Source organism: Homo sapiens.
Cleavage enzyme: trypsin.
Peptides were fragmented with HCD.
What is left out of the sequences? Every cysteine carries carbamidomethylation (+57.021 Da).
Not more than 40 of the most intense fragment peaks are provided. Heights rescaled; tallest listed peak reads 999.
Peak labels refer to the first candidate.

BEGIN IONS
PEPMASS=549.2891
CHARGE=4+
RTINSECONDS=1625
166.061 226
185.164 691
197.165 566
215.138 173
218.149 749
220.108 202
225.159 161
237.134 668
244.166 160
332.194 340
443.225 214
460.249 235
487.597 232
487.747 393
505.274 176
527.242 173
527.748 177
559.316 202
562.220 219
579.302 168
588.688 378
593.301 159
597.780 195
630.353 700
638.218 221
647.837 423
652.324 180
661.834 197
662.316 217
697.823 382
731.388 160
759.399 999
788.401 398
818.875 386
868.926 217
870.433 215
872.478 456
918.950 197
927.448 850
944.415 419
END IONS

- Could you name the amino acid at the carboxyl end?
  K = lysine.

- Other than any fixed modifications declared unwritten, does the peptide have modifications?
  Nope.

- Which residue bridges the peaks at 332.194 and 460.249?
  The difference is 128.055, which corresponds to glutamine (Q), residue mass 128.059.

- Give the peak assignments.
  218.149: y2 | 225.159: b2-NH3 | 332.194: y3 | 443.225: y4-NH3 | 460.249: y4 | 487.597: y13(3+) | 505.274: y9(2+) | 559.316: y5 | 593.301: b10(2+) | 630.353: y6 | 661.834: b11(2+) | 759.399: y7 | 788.401: y14(2+) | 872.478: y8 | 927.448: y16(2+)

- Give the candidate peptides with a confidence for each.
  KLVDYDSARHHLEAVQNAK
Estimated confidence: 99%

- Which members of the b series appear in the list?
  b10 and b11.

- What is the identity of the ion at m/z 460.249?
  Ion: y4. m/z: 460.249. Corresponds to the last 4 residues (QNAK), charge 1+.

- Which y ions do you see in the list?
  y2, y3, y4, y5, y6, y7, y8, y9, y13, y14 and y16.

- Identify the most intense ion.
  The signal at m/z 759.399 corresponds to y7, namely the last 7 residues (EAVQNAK), charge 1+.